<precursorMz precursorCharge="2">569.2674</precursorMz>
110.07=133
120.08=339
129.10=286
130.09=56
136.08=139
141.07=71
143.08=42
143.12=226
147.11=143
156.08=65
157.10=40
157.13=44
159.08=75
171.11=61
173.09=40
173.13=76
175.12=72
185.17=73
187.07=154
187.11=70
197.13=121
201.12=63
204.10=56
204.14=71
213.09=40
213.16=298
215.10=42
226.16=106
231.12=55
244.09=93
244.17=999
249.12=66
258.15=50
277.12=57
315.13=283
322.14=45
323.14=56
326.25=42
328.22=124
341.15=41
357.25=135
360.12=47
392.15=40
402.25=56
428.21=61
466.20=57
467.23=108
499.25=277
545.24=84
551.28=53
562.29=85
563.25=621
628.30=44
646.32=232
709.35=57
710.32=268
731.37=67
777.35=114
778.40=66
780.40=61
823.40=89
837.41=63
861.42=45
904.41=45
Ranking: {"ADQLFPM[Oxidation]DGK": 0.99}
Modifications: oxidation on M7 | Chemical formula: C49H76N12O17S | Calculated mass: 1136.5172 Da | Error: +2.7 ppm | Bond coverage: 7 of 9 | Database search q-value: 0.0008 | Neutral mass: 1136.520 Da | Order taken from the database: A1-D2, M7-D8
Annotated peaks:
F immonium: 120.08
y1-H2O: 129.10
y1-NH3: 130.09
y1: 147.11
a2: 159.08
b2: 187.07
y2-NH3: 187.11
y2: 204.14
b3: 315.13
internal PM[Oxidation]D: 360.12
b4: 428.21
y4: 466.20
y8-H2O²⁺: 467.23
y5-CH4SO: 499.25
y5-H2O: 545.24
y5: 563.25
y6-CH4SO: 646.32
y6: 710.32
y7: 823.40

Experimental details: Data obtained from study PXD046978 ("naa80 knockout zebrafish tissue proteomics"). The sample comes from Danio rerio. Tissue lysis in NP-40 buffer, reduction/alkylation, protein aggregation capture on magnetic beads, trypsin/LysC digestion, C18 desalting; nanoLC 50 cm C18, 195 min gradient, Orbitrap Exploris 480 DDA Top15 HCD. Experimental condition: material: gut; genotype: wild type. The proteins underwent trypsin digestion. Tandem mass spectra were obtained on Orbitrap Exploris 480 by means of HCD fragmentation.